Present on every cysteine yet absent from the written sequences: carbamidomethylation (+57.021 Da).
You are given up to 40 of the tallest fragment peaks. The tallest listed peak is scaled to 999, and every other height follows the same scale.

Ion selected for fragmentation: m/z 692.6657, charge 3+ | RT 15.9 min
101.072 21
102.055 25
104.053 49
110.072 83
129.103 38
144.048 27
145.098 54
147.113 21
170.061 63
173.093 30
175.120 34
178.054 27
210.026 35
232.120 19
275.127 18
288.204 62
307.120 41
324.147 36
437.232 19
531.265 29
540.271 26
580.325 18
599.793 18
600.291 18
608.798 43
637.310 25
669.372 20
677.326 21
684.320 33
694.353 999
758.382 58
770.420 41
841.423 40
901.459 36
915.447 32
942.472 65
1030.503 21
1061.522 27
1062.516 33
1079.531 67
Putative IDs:
  TAQDKIEEMEMTNSHLAK	0.90
Modifications: none
Elemental formula: C85H142N24O32S2
Precursor mass error: +4.3 ppm
Backbone bonds with an ion: 7 of 17
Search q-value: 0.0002
Protein: Leucine-rich repeat flightless-interacting protein 2 (Lrrfip2, Q91WK0)
Protein positions: 382-399
Residues whose order the peaks leave open: T1-A2, Q3-E8, N13-A17
Marked peaks: 101.072 = immonium Q | 102.055 = immonium E | 104.053 = immonium M | 110.072 = immonium H | 129.103 = y1-H2O | 145.098 = a2 | 147.113 = y1 | 173.093 = b2 | 669.372 = y6 | 770.420 = y7 | 901.459 = y8 | 915.447 = b8 | 1030.503 = y9

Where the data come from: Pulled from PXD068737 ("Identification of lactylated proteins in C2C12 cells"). organism=Mus musculus. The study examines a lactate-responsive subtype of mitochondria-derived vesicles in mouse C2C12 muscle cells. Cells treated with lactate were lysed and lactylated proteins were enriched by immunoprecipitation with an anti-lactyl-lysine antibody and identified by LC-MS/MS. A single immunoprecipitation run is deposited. Sample conditions: strain: C2C12; material: cells; treatment: lactate; dose: 50 mM; extract: anti-lactyl-lysine immunoprecipitation. The peptides result from digestion with trypsin. Instrument = Orbitrap Exploris 480; fragmentation = HCD.